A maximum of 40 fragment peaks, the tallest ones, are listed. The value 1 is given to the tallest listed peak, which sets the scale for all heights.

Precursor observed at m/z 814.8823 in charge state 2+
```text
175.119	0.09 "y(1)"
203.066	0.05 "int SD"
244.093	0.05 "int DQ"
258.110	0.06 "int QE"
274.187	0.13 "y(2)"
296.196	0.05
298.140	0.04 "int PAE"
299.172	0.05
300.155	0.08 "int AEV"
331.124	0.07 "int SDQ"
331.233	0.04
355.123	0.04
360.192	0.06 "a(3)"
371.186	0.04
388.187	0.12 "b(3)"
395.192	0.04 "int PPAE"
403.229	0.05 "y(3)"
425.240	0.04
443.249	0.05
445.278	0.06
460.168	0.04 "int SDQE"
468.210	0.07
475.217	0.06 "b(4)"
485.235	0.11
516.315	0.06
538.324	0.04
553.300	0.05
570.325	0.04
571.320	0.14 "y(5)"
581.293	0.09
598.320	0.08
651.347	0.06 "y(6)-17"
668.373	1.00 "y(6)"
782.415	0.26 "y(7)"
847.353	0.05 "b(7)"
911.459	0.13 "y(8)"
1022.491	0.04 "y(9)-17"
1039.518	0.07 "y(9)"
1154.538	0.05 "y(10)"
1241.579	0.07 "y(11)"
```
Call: (pyro)-QYISDQENPPAEVR
Certainty: almost certain, 99%
Modifications: cyclisation to pyroglutamate on the N-terminus
Elemental formula: C70H105N19O26
Calculated monoisotopic mass: 1627.7478 Da
Backbone bonds with an ion: 10 of 13
Protein: Type VI secretion protein, EvpB/VC_A0108 family (evpB, A0AAI8MPS7)
Residues: 421-434
Protein's organism: Helicobacter cinaedi
Measured neutral mass: 1627.750 Da
Order taken from the database: Q1-I3, P10-A11

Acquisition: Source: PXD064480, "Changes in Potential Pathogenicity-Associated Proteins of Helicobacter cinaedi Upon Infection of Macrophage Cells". Sampled organism(s): Helicobacter cinaedi CCUG 18818 = ATCC BAA-847. Recorded for this sample: strain: ATCC BAA-847. Digestion of the proteins employed trypsin. The data come from Q Exactive HF.